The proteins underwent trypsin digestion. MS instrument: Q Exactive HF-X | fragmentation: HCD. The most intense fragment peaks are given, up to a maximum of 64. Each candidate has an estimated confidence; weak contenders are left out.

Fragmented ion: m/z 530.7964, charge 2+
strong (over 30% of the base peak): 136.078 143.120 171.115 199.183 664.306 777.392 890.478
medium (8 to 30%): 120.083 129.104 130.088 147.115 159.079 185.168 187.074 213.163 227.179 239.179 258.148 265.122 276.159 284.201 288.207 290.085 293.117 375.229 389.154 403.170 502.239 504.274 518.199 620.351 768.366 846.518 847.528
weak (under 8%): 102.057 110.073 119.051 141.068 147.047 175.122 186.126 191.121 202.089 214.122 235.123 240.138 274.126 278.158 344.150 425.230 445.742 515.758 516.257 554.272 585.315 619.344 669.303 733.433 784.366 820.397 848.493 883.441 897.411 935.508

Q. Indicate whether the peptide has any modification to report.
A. Yes (carbamidomethylation on C5).

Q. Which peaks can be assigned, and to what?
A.
imm. E: 102.057
y1-H2O: 129.104
y1-NH3: 130.088
a2: 143.120
y1: 147.115
b2: 171.115
internal LI-CO: 199.183
internal LI: 227.179
y2-H2O: 258.148
internal IC[Carbamidomethyl]: 274.126
y2: 276.159
b3: 284.201
internal C[Carbamidomethyl]E: 290.085
y3: 375.229
internal C[Carbamidomethyl]EV: 389.154
internal IC[Carbamidomethyl]E: 403.170
y7++: 445.742
internal IC[Carbamidomethyl]EV: 502.239
y4: 504.274
internal IIC[Carbamidomethyl]E: 516.257
internal C[Carbamidomethyl]EVE: 518.199
y5: 664.306
y6: 777.392
y7: 890.478

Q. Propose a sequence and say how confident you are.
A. GLIIC[Carbamidomethyl]EVEK (0.99)
Probable co-eluting peptide: YEVDEFMK, 2+, precursor 530.75. Ions: y2 278.158, b2 293.117, y3 425.230, y4 554.272, y5 669.303, y6 768.366, y7 897.411